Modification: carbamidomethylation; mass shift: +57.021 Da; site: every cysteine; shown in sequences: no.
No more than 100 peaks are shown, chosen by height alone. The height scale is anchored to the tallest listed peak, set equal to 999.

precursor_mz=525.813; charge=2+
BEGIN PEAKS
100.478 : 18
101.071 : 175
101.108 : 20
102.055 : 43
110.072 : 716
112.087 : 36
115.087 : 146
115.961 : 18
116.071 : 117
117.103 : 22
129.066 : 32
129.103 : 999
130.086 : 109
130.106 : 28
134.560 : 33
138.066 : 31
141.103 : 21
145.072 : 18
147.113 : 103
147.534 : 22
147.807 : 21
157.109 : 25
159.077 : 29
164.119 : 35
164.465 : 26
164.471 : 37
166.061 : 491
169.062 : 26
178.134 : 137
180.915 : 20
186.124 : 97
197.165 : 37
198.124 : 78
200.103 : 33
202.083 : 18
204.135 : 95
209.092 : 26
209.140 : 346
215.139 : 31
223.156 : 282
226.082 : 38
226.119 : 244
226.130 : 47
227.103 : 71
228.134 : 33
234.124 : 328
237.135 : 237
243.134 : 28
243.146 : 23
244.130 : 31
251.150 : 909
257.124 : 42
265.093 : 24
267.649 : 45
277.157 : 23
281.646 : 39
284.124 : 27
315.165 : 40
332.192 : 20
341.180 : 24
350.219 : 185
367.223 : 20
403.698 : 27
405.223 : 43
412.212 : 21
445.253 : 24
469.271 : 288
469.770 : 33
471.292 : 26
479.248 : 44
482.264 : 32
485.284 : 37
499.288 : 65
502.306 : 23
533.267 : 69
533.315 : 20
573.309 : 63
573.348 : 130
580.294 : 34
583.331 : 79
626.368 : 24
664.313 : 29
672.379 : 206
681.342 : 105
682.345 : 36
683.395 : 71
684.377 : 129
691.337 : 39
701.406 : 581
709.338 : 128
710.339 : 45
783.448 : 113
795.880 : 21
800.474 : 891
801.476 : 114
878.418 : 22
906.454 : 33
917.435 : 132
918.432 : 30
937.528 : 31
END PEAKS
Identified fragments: 147.113 (y1), 502.306 (y4), 573.348 (y5), 701.406 (y6), 800.474 (y7), 937.528 (y8), 469.271 (y8^2+), 251.150 (b2), 350.219 (b3), 129.103 (y1-H2O), 130.086 (y1-NH3), 485.284 (y4-NH3), 243.146 (y4-NH3^2+), 684.377 (y6-NH3), 783.448 (y7-NH3), 223.156 (a2), 200.103 (internal QA), 209.140 (internal HV-CO), 228.134 (internal VQ), 237.135 (internal HV), 101.071 (immonium Q), 101.108 (immonium K), 110.072 (immonium H), 112.087 (immonium R-NH3), 130.106 (y1-H2O isotope), 469.770 (y8^2+ isotope), 801.476 (y7 isotope)
Match: IHVQAQRAK
Reliability: 99%
Not ruled out: nothing close
Mods: none | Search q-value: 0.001 | Species: Mus musculus | Order not shown by the fragments: Q6-A8
Likely co-fragmented peptide: KIEGAQNQGKKPEGTSNQGK [z=4] - 204.135 (y2), 332.192 (y3), 499.288 (b5), 533.267 (y5), 691.337 (y7), 917.435 (y9)

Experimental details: Sample species: Mus musculus. Recorded for this sample: fraction: SAX fraction pH 11. Digest: trypsin. Dissociation method: HCD.